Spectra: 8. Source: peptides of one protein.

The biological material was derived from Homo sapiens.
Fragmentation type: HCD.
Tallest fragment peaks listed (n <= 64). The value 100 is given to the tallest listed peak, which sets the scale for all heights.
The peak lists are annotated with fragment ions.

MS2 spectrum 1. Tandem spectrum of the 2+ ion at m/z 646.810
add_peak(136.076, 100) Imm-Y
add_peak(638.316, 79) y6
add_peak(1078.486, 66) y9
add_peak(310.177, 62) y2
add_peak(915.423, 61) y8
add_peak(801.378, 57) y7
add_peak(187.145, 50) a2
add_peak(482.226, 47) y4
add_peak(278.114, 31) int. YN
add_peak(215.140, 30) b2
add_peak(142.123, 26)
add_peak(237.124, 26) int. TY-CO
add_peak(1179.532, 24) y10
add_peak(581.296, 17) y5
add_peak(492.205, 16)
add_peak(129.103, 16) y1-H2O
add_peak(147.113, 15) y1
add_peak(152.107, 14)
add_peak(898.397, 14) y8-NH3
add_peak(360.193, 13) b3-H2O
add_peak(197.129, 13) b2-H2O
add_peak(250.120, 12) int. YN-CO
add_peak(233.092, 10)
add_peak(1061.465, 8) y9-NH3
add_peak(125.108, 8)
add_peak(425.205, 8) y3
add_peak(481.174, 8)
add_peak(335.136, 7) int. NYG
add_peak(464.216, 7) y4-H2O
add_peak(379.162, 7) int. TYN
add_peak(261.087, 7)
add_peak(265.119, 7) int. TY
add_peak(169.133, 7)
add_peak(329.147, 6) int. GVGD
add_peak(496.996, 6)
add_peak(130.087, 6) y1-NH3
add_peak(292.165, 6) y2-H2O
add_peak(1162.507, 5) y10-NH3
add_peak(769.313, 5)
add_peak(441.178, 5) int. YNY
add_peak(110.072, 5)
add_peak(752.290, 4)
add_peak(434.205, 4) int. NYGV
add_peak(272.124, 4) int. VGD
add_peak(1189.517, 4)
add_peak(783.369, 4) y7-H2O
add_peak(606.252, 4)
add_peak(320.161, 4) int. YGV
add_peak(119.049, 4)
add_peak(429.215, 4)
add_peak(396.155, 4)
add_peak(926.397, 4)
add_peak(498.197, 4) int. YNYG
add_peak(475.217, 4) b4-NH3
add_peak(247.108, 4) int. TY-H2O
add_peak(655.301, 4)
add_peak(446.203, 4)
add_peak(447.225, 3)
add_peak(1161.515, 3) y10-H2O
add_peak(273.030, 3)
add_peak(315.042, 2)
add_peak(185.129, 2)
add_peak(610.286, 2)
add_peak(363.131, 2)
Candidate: LTYNYGVGDYK, probability 0.90

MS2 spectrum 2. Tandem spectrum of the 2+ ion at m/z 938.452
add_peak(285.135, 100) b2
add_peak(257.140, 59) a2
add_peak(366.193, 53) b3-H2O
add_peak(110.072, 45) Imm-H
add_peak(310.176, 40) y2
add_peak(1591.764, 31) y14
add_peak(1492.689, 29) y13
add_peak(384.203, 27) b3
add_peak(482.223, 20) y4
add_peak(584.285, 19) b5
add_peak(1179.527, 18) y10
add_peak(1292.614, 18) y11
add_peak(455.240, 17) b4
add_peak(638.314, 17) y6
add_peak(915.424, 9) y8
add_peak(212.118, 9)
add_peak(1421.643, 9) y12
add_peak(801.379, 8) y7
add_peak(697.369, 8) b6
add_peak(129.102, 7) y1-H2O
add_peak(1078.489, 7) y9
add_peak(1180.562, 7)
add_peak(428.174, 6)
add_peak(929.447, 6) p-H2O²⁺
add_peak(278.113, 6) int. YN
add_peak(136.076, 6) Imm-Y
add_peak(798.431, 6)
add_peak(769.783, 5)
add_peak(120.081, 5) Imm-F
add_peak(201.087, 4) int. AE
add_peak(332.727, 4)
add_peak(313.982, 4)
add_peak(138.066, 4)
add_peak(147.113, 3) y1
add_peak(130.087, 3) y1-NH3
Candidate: HFVAELTYNYGVGDYK, probability 0.99

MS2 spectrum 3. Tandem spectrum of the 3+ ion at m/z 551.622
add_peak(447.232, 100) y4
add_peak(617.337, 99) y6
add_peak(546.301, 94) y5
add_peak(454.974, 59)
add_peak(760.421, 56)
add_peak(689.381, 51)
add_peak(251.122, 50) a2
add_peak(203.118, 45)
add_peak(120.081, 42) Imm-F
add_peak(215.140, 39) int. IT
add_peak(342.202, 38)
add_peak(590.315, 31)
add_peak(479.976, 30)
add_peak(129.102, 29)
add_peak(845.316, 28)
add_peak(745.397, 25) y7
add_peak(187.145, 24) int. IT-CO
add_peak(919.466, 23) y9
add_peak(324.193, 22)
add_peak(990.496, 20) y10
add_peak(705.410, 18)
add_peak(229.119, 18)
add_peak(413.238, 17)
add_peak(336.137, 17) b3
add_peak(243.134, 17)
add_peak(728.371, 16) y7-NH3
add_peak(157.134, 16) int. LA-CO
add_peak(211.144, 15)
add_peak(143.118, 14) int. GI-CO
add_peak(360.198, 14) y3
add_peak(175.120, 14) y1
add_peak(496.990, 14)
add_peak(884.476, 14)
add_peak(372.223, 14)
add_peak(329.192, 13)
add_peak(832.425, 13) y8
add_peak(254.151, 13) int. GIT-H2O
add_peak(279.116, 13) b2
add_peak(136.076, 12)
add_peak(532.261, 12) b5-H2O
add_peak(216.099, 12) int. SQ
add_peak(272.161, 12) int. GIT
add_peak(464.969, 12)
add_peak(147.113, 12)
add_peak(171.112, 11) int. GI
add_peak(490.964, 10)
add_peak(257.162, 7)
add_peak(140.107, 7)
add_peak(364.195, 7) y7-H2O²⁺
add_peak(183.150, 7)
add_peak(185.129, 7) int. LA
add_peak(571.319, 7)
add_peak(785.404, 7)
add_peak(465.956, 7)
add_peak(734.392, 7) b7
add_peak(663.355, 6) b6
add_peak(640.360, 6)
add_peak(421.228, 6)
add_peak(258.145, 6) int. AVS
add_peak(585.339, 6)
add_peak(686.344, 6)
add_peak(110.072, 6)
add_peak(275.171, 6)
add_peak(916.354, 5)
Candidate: FMGITLASSQAVSNAR, probability 0.99

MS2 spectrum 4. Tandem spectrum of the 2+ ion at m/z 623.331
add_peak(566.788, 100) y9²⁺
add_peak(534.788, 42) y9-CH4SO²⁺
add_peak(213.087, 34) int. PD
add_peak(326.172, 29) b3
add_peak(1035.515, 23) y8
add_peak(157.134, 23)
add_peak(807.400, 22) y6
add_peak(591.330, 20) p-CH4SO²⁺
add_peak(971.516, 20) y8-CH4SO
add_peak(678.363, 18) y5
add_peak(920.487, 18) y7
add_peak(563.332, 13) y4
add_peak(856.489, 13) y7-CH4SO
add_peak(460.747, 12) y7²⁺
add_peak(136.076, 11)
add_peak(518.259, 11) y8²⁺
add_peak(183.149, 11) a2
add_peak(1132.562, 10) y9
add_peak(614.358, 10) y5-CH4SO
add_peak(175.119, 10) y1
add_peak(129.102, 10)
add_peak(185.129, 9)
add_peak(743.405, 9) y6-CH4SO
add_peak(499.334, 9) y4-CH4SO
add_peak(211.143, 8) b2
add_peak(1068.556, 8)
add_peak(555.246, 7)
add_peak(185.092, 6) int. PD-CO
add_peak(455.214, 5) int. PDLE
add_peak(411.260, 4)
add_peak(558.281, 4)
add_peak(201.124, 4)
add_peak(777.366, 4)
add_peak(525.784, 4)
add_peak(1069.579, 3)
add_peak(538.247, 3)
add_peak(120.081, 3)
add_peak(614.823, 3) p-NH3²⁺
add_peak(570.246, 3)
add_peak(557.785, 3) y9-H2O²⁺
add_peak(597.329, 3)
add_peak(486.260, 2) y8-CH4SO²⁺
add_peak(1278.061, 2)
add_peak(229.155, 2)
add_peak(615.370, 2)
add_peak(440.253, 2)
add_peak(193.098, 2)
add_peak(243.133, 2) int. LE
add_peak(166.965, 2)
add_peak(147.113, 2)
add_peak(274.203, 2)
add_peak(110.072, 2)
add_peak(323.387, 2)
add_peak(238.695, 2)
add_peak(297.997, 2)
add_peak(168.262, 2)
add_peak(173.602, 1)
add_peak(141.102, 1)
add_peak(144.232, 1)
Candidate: LPDLEDLM[Oxidation]KR, probability 0.99

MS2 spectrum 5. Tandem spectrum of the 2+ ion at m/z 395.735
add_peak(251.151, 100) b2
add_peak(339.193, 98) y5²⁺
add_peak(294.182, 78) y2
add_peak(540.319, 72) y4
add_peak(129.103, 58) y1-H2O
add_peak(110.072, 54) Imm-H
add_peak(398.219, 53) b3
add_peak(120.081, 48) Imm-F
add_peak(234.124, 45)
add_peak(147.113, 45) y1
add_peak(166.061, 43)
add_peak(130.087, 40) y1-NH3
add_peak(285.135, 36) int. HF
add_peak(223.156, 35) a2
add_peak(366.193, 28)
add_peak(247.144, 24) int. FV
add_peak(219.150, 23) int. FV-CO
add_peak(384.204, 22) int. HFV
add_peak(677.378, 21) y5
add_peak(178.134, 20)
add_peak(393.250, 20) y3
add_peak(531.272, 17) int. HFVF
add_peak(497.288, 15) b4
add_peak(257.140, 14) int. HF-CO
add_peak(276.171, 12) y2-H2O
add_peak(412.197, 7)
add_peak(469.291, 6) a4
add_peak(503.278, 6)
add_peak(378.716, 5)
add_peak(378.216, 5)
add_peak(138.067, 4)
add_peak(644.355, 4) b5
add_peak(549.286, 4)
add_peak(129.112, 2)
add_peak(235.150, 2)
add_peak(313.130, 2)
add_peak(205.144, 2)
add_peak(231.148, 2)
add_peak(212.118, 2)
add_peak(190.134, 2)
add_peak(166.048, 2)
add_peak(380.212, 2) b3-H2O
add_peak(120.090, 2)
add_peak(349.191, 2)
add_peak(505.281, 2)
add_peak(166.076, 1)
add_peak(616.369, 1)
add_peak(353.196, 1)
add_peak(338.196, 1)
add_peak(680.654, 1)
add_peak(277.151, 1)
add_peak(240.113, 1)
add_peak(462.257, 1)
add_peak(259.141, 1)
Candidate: LHFVFK, probability 0.98

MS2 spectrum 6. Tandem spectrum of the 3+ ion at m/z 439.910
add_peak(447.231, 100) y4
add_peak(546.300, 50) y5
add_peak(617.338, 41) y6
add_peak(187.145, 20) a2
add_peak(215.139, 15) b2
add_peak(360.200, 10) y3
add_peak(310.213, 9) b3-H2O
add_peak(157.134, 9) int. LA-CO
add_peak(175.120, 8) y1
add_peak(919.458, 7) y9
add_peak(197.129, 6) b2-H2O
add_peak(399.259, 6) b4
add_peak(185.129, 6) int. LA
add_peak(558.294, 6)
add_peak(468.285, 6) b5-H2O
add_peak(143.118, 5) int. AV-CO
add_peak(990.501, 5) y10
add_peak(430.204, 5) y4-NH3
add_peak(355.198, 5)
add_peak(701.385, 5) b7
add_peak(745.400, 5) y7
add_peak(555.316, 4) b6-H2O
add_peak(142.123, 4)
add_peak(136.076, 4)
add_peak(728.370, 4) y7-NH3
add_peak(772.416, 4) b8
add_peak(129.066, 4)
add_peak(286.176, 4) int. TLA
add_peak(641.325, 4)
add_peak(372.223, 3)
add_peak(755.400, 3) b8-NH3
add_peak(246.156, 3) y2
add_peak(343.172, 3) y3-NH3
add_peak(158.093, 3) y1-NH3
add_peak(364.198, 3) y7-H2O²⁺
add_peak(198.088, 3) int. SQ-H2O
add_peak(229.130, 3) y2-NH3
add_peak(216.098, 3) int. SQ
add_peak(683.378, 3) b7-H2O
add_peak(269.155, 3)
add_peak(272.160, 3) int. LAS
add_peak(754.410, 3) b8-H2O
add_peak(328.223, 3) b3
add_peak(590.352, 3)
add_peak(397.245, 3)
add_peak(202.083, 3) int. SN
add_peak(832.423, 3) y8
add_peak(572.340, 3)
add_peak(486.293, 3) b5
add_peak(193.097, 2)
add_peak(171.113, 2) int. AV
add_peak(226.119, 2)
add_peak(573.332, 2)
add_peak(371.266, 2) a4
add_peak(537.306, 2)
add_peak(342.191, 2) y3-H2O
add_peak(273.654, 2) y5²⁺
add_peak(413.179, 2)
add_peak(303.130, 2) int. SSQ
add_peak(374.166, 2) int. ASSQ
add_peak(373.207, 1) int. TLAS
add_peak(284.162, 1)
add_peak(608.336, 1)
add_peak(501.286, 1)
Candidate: ITLASSQAVSNAR, probability 0.99

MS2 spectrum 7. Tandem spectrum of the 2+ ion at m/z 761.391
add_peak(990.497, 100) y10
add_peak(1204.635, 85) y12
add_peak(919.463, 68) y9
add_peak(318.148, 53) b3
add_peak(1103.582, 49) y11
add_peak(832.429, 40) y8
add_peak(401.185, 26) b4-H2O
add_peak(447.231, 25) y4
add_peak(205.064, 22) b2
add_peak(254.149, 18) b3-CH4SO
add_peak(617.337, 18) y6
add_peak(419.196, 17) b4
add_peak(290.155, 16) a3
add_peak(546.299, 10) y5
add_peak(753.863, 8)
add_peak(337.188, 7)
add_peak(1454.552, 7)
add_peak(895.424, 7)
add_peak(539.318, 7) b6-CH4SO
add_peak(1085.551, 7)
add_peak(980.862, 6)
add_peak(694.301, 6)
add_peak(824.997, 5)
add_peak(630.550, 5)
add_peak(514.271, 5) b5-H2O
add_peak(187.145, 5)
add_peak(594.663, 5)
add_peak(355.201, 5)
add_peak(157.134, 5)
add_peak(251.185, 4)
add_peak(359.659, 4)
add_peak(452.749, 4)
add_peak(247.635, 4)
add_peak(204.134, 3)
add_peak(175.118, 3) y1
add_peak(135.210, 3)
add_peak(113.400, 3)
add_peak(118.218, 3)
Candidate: M[Oxidation]GITLASSQAVSNAR, probability 0.99

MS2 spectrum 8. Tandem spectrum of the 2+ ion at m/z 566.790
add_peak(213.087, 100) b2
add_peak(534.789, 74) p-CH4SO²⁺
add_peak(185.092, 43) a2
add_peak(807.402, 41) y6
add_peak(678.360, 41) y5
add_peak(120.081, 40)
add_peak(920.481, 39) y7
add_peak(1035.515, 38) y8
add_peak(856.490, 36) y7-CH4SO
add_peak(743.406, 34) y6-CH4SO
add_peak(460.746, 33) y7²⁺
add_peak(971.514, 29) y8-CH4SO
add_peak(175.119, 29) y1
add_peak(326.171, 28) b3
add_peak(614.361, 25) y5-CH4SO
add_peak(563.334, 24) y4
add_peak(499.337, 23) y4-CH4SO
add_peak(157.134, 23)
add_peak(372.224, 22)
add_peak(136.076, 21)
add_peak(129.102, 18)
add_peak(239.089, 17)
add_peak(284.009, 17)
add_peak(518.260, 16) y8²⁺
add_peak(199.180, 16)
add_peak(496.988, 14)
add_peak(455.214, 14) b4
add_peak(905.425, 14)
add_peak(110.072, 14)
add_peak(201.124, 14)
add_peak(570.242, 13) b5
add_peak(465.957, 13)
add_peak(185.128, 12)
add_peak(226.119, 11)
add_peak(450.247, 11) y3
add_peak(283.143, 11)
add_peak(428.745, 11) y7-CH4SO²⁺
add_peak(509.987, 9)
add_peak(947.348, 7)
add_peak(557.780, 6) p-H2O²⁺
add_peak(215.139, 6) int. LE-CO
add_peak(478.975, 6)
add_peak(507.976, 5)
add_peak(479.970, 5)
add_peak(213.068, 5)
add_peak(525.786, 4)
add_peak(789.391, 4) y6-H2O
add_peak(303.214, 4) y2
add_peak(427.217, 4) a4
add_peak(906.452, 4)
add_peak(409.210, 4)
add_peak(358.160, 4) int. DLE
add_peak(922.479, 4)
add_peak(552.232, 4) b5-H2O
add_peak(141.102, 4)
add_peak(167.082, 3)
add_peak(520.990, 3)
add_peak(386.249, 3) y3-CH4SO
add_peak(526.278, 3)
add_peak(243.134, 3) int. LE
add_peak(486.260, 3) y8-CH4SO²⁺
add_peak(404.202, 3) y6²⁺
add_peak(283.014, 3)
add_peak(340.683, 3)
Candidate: PDLEDLM[Oxidation]KR, probability 0.99

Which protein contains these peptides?
Glyoxalase domain-containing protein 4 (GLOD4, Q9HC38).

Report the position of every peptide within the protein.
LHFVFK (7-12), HFVAELTYNYGVGDYK (81-96), LTYNYGVGDYK (86-96), FMGITLASSQAVSNAR (101-116), MGITLASSQAVSNAR (102-116), ITLASSQAVSNAR (104-116), LPDLEDLMKR (226-235), PDLEDLMKR (227-235).

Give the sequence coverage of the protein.
48 of its 313 residues (15%).